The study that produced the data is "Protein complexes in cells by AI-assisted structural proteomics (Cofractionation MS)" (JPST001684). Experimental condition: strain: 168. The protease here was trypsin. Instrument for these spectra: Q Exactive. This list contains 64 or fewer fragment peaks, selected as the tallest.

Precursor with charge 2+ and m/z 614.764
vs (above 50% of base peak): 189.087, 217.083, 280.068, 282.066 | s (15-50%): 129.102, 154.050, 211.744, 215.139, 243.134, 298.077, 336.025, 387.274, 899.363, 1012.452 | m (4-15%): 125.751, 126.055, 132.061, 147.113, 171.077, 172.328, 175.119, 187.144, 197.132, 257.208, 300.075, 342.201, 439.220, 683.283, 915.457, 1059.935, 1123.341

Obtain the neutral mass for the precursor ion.
(m/z − 1.00728) × 2 = 1227.513 Da.

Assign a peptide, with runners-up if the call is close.
SELTDEDYEK - secure

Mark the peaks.
y1 = 147.11, y3 = 439.22, y5 = 683.28, y7 = 899.36, y8 = 1012.45, b2 = 217.08, y1-H2O = 129.10, a2 = 189.09

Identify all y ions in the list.
y1, y3, y5, y7 and y8.

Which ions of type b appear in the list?
b2.

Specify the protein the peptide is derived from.
Chaperone protein HtpG (htpG, P46208), residues 244 to 253.